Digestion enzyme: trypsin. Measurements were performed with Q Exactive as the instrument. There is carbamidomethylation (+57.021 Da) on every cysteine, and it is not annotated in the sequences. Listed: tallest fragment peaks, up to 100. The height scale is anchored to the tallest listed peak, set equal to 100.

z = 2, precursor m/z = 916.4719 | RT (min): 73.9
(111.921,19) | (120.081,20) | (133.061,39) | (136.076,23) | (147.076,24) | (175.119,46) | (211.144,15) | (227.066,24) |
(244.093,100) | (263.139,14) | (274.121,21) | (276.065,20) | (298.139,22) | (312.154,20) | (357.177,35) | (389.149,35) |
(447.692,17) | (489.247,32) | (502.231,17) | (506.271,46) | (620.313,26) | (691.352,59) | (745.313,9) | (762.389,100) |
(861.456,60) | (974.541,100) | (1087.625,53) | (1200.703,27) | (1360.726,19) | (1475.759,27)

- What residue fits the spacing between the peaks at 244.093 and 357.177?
  Between the peaks lies a gap of 113.084, matching leucine or isoleucine (L/I), for which the residue mass is 113.084.

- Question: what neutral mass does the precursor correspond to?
  The value is 1830.929 Da, the product of (m/z − 1.00728) and 2.

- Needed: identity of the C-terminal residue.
  R (arginine).

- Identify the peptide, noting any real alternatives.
  - DQIDCLILVAANPSFR (confident, 99%)

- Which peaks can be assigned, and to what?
  * 175.12 = y1
* 506.27 = y4
* 620.31 = y5
* 691.35 = y6
* 762.39 = y7
* 861.46 = y8
* 974.54 = y9
* 1087.63 = y10
* 1200.70 = y11
* 1475.76 = y13
* 244.09 = b2
* 357.18 = b3
* 745.31 = b6
* 489.25 = y4-NH3
* 227.07 = b2-NH3
* 274.12 = int. CL
* 276.07 = int. DC
* 389.15 = int. IDC
* 502.23 = int. IDCL
* 120.08 = imm. F

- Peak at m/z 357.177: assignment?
  For m/z 357.177, the assignment is b3: the first 3 residues (DQI), charge 1+.